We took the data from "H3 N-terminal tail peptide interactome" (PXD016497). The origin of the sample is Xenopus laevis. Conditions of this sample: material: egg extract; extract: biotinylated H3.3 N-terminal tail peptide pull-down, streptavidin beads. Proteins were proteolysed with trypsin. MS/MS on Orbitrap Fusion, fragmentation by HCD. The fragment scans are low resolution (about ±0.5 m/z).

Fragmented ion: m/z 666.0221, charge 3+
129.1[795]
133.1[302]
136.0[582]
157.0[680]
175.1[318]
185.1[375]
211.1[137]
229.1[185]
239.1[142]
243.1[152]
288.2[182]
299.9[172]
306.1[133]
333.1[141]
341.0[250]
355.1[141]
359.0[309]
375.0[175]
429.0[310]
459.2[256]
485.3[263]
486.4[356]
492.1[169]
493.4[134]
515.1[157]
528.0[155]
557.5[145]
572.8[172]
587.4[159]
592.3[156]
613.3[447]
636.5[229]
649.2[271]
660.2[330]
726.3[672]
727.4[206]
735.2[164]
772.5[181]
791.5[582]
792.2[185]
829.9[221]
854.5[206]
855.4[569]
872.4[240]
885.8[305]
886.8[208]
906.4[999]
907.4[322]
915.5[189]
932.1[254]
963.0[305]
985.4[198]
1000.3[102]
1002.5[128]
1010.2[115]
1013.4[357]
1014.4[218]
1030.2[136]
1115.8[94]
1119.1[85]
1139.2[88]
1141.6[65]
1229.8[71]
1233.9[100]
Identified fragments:
* 175.1 = y1 +R
* 485.3 = y3 +FY
* 243.1 = y3++
* 613.3 = y4 +Q
* 726.3 = y5 +L
* 855.4 = y6 +E
* 592.3 = y9++ +SIK
* 735.2 = y11++ +RE
* 791.5 = y12++ +I
* 528.0 = y12+++
* 906.4 = y14++ +DD
* 963.0 = y15++ +L
* 185.1 = b2 +AL
* 1013.4 = b9
* 1141.6 = b10 +K
* 829.9 = b14++
* 157.0 = a2 or y1-H2O
* 660.2 = precursor-H2O+++
* 136.0 = immonium Y
* 727.4 = y5 isotope
* 1014.4 = b9 isotope
Suggested sequence: ALDDIRESIKELQFYR [almost certain]
Modified residues: none
Mass error: +1.0 ppm
Explained intensity: 48%
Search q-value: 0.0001
Neutral mass: 1995.044 Da
Order not fixed by the main ion series: R6-E7, S8-I9